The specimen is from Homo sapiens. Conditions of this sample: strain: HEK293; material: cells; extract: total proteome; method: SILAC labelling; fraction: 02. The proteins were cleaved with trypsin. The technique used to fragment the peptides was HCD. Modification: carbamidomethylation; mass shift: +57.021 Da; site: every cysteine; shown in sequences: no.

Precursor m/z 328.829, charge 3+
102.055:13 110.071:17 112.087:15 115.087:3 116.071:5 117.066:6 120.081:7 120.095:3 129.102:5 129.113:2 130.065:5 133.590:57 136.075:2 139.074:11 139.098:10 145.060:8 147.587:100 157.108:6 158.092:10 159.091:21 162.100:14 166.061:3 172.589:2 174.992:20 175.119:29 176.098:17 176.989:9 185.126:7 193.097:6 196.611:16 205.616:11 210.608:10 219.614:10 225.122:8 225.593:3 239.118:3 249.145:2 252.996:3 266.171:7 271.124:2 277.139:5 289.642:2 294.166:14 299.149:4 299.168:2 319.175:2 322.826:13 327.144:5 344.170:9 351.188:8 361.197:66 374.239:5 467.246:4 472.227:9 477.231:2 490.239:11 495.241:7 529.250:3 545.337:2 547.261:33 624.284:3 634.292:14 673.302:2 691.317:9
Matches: {"RHGSGEWR": 0.99}
Formula: C41H61N17O12 | Share of listed intensity explained: 69% | Protein: Interferon regulatory factor 2-binding protein 1 (IRF2BP1, Q8IU81) | Organism: Homo sapiens
Interpreted peaks: 175.119 (y1); 361.197 (y2); 490.239 (y3); 547.261 (y4); 634.292 (y5); 691.317 (y6); 294.166 (b2); 147.587 (b2²⁺); 351.188 (b3); 176.098 (b3²⁺); 219.614 (b4²⁺); 495.241 (b5); 624.284 (b6); 157.108 (y1-H2O); 158.092 (y1-NH3); 344.170 (y2-NH3); 172.589 (y2-NH3²⁺); 472.227 (y3-H2O); 529.250 (y4-H2O); 673.302 (y6-H2O); 277.139 (b2-NH3); 139.074 (b2-NH3²⁺); 210.608 (b4-H2O²⁺); 477.231 (b5-H2O); 239.118 (b5-H2O²⁺); 129.113 (a1); 266.171 (a2); 467.246 (a5); 322.826 (p-H2O³⁺); 117.066 (GS-CO internal); 145.060 (GS internal); 102.055 (imm(E)); 110.071 (imm(H)); 112.087 (imm(R-NH3)); 159.091 (imm(W))